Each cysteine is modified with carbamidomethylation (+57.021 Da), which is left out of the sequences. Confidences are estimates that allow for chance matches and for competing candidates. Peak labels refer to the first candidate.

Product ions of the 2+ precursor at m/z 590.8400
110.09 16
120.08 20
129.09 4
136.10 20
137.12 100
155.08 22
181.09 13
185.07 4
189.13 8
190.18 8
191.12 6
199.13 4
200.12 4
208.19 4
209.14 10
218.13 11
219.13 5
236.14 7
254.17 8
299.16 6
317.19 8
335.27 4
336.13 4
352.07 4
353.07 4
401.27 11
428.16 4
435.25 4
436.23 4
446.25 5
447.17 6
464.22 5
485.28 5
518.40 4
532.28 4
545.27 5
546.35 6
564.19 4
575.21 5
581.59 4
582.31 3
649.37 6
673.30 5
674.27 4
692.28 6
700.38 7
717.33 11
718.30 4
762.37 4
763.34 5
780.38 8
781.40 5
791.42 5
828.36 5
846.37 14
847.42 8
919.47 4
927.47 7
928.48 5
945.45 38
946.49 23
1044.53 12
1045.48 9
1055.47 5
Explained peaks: 155.08 (y1 +K(+8)), 254.17 (y2 +V), 401.27 (y3 +F), 532.28 (y4 +M), 717.33 (y6 +QG), 846.37 (y7 +E), 945.45 (y8 +V), 1044.53 (y9 +V), 335.27 (b3 +K(+8)VV), 464.22 (b4 +E), 649.37 (b6 +QG), 780.38 (b7 +M), 137.12 (y1-H2O), 700.38 (y6-NH3), 828.36 (y7-H2O), 218.13 (b2-H2O), 317.19 (b3-H2O), 446.25 (b4-H2O), 447.17 (b4-NH3), 575.21 (b5-NH3), 762.37 (b7-H2O), 763.34 (b7-NH3), 208.19 (a2), 436.23 (a4), 120.08 (imm. F), 718.30 (y6 iso1), 781.40 (b7 iso1), 847.42 (y7 iso1), 946.49 (y8 iso1), 1045.48 (y9 iso1)
Putative peptide: K(+8)VVEQGMFVK(+8)
Assignment confidence: 0.99
Chemical formula: C41[13C]12H89N9[15N]4O14S
Calculated monoisotopic mass: 1179.6657 Da
Precursor mass error: -0.2 ppm
Intensity explained: 65%
Bond coverage: 8 of 9
Source protein: Ubiquitin carboxyl-terminal hydrolase 15 (USP15, Q9Y4E8)
Taxon: Homo sapiens
Precursor neutral mass: 1179.665 Da
Order not shown by the fragments: Q5-G6

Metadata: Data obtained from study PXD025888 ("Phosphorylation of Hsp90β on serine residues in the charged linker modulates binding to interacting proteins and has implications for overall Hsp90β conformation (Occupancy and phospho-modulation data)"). Sample organism: Homo sapiens. Which instrument? Orbitrap Fusion. Fragment tolerance: 0.5 m/z.